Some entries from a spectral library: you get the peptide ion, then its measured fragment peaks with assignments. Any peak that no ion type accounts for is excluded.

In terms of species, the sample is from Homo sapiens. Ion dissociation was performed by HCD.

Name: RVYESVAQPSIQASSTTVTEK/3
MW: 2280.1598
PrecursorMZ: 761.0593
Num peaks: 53
147.112 3 y1
157.097 4 int(PS-CO)
167.081 9 int(PS-H2O)
185.091 8 int(PS)
200.102 12 int(AQ)
242.149 4 int(IQ)
258.143 3 y2-H2O
276.154 3 y2
280.164 9 int(PSI-H2O)
298.175 5 int(PSI)
358.689 5 b6-H2O^2+
367.693 4 b6^2+
377.202 13 y3
403.213 14 b7^2+
426.234 12 int(QPSI)
467.243 5 b8^2+
476.272 5 y4
497.270 5 int(PSIQA)
517.262 8 y10-H2O^2+
548.283 4 b4
550.276 4 b10-H2O^2+
577.317 5 y5
582.806 1 y11^2+
584.307 3 int(PSIQAS)
606.820 3 b11-H2O^2+
617.300 6 b5-H2O
635.312 11 b5
665.841 3 y13-H2O^2+
666.339 3 y13-NH3^2+
674.849 25 y13^2+
678.368 7 y6
706.385 7 a6
715.375 5 b13^2+
729.873 4 y14-H2O^2+
734.381 42 b6
755.386 1 precursor-NH3^3+
765.395 13 y7
805.419 31 b7
852.429 37 y8
905.477 14 a8
923.466 39 y9
933.476 100 b8
1033.510 4 y10-H2O
1034.505 14 y10-NH3
1051.522 33 y10
1099.552 14 b10-H2O
1100.537 7 b10-NH3
1117.561 12 b10
1164.603 11 y11
1230.655 8 b11
1251.647 4 y12
1330.684 3 y13-H2O
1348.689 20 y13
Reliability: firm, 99%